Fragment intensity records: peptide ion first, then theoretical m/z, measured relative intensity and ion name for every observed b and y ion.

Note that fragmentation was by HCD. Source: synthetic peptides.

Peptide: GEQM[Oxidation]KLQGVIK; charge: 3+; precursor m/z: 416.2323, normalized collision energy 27
147.113 56 y1
187.071 100 b2
260.197 44 y2
272.676 5 y5^2
315.130 10 b3
359.265 5 y3
393.266 28 y7^2
416.287 74 y4
462.165 8 b4
466.784 82 y8^2
530.813 36 y9^2
544.345 41 y5
590.260 5 b5
657.429 26 y6
703.344 8 b6
785.524 21 y7
888.424 5 b8

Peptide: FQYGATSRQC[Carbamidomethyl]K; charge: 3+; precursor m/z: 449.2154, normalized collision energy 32
147.113 15 y1
276.134 29 b2
307.143 11 y2
339.671 3 y5^2
390.195 25 y6^2
425.714 24 y7^2
435.202 2 y3
439.198 1 b3
454.224 100 y8^2
456.222 1 b8^2
535.756 99 y9^2
599.785 2 y10^2
678.335 26 y5
779.383 38 y6
850.420 16 y7
907.441 43 y8
1070.505 1 y9

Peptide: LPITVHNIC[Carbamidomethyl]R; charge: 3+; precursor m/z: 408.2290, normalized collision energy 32
175.119 24 y1
211.144 30 b2
335.150 18 y2
350.171 100 y5^2
399.706 21 y6^2
448.234 27 y3
450.229 52 y7^2
506.771 37 y8^2
555.298 18 y9^2
562.277 77 y4
699.336 79 y5
798.404 32 y6
899.452 52 y7
1012.536 4 y8

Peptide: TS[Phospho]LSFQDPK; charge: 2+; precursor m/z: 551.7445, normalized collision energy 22
147.113 3 y1
244.166 100 y2
269.053 14 b2
359.193 9 y3
382.137 3 b3
417.721 3 y7^2
469.169 2 b4
487.251 10 y4
634.320 19 y5
721.352 53 y6
834.436 19 y7
859.323 18 b7
1001.434 4 y8

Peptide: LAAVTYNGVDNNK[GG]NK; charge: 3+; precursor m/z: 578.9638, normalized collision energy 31
147.113 39 y1
185.128 100 b2
256.166 52 b3
261.156 28 y2
355.234 11 b4
503.294 13 y3
558.773 19 y9^2
617.337 17 y4
640.305 17 y10^2
690.829 28 y11^2
731.379 39 y5
740.363 11 y12^2
775.882 10 y13^2
811.400 18 y14^2
846.406 100 y6
945.475 17 y7
1002.496 41 y8
1004.505 10 b10
1116.539 39 y9
1279.603 8 y10

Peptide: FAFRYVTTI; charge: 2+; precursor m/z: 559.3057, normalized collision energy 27
132.102 51 y1
219.113 30 b2
233.150 92 y2
334.197 11 y3
392.711 9 b6^2
443.235 8 b7^2
493.758 6 b8^2
522.282 8 b4
685.346 17 b5
752.430 12 y6
784.414 97 b6
885.462 100 b7
899.499 60 y7
970.536 21 y8
986.509 62 b8

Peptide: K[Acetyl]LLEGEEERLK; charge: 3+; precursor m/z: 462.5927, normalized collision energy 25
147.113 4 y1
273.174 5 y4^2
284.197 17 b2
337.695 4 y5^2
397.281 6 b3
416.298 1 y3
430.727 15 y7^2
495.249 17 y8^2
545.341 4 y4
551.791 100 y9^2
583.345 2 b5
608.333 30 y10^2
674.383 6 y5
860.447 9 y7
989.490 4 y8

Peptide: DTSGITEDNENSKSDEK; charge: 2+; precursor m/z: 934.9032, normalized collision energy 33
147.113 20 y1
217.082 33 b2
276.155 28 y2
361.135 49 b4
474.219 19 b5
478.214 29 y4
575.267 12 b6
606.309 21 y5
693.341 24 y6
698.297 23 y12^2
754.839 11 y13^2
783.350 12 y14^2
807.384 26 y7
1050.470 33 y9
1165.497 42 y10
1294.539 39 y11
1395.587 100 y12
1508.671 13 y13

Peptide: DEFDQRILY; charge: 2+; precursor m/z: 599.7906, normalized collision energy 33
182.081 100 y1
245.077 80 b2
295.165 20 y2
396.170 16 b6^2
564.350 19 y4
692.409 88 y5
791.332 64 b6
807.436 73 y6
904.416 50 b7
954.504 75 y7
1017.500 38 b8

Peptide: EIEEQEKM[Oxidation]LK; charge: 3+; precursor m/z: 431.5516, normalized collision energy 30
147.113 58 y1
243.134 33 b2
260.197 21 y2
396.718 13 y6^2
407.232 25 y3
461.239 40 y7^2
525.760 100 y8^2
535.327 34 y4
573.771 83 b9^2
664.370 35 y5
792.428 29 y6
921.471 24 y7

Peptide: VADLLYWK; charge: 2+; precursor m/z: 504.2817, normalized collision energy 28
147.113 23 y1
171.113 36 b2
286.140 21 b3
333.192 24 y2
496.255 23 y3
609.340 23 y4
722.424 21 y5
837.451 100 y6
908.488 76 y7

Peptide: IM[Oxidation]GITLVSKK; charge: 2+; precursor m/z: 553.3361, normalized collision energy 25
261.127 56 b2
318.148 11 b3
362.240 22 y3
496.794 89 y9^2
675.440 33 y6
845.545 100 y8